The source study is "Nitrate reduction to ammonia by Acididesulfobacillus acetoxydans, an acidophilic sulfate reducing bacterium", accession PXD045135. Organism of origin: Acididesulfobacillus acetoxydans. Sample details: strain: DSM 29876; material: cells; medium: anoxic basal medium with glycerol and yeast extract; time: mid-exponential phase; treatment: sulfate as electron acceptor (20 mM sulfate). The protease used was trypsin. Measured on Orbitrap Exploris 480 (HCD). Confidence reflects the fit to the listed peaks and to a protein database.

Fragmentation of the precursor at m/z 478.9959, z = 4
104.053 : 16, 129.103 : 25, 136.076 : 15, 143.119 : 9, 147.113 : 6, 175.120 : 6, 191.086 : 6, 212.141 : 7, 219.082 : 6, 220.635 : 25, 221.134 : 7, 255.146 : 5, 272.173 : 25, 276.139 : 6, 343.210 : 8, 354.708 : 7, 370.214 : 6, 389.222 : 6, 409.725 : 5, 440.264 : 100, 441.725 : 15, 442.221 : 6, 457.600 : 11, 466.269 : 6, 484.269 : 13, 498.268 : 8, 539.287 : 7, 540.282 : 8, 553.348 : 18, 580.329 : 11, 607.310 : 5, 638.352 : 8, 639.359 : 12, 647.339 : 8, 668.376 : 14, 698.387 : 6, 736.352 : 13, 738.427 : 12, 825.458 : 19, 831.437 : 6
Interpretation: AYFREVGNETAAKTEAR, probability 60%
Measured neutral mass: 1911.954 Da
Matched peaks: 136.08 is imm. Y | 175.12 is y1
Probable co-eluting peptide: M(ox)KISKYDLPAPR [z=3] - 272.17 is y2 | 276.14 is b2 | 343.21 is y3 | 389.22 is b3 | 440.26 is y4 | 553.35 is y5 | 668.38 is y6 | 831.44 is y7